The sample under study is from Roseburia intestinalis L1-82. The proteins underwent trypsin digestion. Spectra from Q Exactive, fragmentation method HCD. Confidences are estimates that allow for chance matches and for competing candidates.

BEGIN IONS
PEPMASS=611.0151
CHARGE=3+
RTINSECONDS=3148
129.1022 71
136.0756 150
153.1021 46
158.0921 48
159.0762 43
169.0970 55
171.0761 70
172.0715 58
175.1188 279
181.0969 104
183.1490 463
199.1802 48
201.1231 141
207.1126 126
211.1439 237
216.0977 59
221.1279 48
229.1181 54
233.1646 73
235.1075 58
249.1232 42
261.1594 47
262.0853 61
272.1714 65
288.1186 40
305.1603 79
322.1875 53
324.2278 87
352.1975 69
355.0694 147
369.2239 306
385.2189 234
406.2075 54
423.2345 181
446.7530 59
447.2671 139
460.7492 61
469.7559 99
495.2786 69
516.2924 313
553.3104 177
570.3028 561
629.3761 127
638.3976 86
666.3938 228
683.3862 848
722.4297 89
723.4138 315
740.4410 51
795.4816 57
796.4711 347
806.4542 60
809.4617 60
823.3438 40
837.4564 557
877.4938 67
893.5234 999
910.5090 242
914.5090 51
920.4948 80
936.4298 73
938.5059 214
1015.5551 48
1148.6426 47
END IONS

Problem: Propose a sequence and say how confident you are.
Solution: DLRPALGNTPILFTFR
Est. probability: 99%

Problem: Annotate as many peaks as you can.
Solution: y1-NH3 (158.0921); int. PA (169.0970); int. GN (172.0715); y1 (175.1188); int. PI-CO (183.1490); a2 (201.1231); int. PI (211.1439); int. NT (216.0977); int. FT-CO (221.1279); b2 (229.1181); int. LF-CO (233.1646); int. FT (249.1232); int. LF (261.1594); y2-NH3 (305.1603); y2 (322.1875); int. PIL (324.2278); b3 (385.2189); y3-NH3 (406.2075); y3 (423.2345); y7^2+ (447.2671); b9-H2O^2+ (460.7492); b9^2+ (469.7559); b5 (553.3104); y4 (570.3028); a6 (638.3976); b6 (666.3938); y5 (683.3862); b7 (723.4138); y6 (796.4711); a8 (809.4617); b8 (837.4564); y7 (893.5234); a9 (910.5090); b9-H2O (920.4948); b9 (938.5059); b11 (1148.6426)

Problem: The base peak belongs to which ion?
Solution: At m/z 893.5234: y7, corresponding to the last 7 residues (PILFTFR), charge 1+.